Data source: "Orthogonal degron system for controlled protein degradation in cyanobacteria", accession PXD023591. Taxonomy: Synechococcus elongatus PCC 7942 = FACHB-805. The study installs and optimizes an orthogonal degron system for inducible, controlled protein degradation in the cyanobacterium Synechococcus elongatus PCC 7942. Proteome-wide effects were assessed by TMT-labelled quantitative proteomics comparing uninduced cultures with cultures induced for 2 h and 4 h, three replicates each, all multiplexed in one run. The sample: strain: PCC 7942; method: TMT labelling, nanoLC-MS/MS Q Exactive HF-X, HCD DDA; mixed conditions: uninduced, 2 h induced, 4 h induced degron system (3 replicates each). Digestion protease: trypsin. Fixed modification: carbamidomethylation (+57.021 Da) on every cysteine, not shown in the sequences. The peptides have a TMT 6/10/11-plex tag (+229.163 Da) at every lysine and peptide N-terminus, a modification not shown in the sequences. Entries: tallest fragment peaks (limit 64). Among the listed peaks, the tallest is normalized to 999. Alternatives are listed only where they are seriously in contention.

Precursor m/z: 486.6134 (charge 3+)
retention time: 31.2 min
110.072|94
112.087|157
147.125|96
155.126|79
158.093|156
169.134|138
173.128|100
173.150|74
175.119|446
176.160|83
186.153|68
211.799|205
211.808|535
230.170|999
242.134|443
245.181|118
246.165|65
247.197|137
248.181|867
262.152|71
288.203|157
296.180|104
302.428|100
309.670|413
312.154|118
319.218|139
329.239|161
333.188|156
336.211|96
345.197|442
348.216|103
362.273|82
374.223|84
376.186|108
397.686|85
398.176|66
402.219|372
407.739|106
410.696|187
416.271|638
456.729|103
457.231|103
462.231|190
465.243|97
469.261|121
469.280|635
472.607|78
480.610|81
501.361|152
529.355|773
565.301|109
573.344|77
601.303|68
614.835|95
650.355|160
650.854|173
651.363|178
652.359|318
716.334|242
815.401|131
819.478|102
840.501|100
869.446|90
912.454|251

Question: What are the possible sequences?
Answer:
  VSLPVDRETGR (confidence 0.99)

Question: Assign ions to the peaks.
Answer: {"y1": 175.119, "y3": 333.188, "y4": 462.231, "y5++": 309.670, "y8++": 465.243, "y10++": 565.301, "b1": 329.239, "b2": 416.271, "b3": 529.355, "b6": 840.501, "y1-NH3": 158.093, "y5-NH3": 601.303, "y6-NH3": 716.334, "y7-NH3": 815.401, "y8-NH3": 912.454, "y8-NH3++": 456.729, "a3": 501.361, "precursor-H2O+++": 480.610, "internal PVD": 312.154, "imm. R-NH3": 112.087, "cleaved tag": 230.170, "y8-NH3++ 13C": 457.231}